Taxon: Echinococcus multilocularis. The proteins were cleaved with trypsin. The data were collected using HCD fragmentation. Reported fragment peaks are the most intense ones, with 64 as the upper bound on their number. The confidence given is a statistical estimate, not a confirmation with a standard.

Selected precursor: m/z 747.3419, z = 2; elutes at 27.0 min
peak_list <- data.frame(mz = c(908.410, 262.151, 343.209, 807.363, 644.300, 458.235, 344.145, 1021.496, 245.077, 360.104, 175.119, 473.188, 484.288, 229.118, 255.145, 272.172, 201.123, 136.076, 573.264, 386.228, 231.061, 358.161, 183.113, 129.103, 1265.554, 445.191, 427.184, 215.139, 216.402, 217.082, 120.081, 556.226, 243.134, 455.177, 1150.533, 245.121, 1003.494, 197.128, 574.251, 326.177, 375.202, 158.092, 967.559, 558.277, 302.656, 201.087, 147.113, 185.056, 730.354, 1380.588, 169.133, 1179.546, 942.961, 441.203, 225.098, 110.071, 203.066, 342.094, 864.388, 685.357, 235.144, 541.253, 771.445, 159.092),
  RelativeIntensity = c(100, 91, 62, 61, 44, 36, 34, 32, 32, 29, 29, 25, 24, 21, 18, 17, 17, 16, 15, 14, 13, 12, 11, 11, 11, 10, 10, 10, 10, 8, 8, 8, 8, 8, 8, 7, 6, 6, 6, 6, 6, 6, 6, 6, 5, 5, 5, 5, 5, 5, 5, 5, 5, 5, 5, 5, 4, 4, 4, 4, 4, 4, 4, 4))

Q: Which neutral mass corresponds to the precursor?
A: 1492.669 Da, where the mass equals 2 times (m/z − 1.00728).

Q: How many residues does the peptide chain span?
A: 13 amino acid residues.

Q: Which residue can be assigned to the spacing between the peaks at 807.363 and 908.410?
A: The separation is 101.047, consistent with threonine (T) at residue mass 101.048.

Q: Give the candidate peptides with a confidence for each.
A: {"LDDELTYADDAPR": "99%"}

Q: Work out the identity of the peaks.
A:
* 136.076 = immonium Y
* 158.092 = y1-NH3
* 175.119 = y1
* 197.128 = int. LT-H2O
* 201.123 = a2
* 203.066 = int. DD-CO
* 215.139 = int. LT
* 217.082 = int. DE-CO
* 229.118 = b2
* 231.061 = int. DD
* 243.134 = int. EL
* 245.077 = int. DE
* 255.145 = y2-NH3
* 272.172 = y2
* 342.094 = int. DDE-H2O
* 343.209 = y3
* 344.145 = b3
* 358.161 = int. DEL
* 360.104 = int. DDE
* 445.191 = a4
* 455.177 = b4-H2O
* 458.235 = y4
* 473.188 = b4
* 573.264 = y5
* 644.300 = y6
* 807.363 = y7
* 908.410 = y8
* 1003.494 = y9-H2O
* 1021.496 = y9
* 1150.533 = y10
* 1265.554 = y11
* 1380.588 = y12

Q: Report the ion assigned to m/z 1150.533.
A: The identity of the m/z 1150.533 peak is y10: the last 10 residues (ELTYADDAPR), charge 1+.

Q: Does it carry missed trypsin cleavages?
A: None.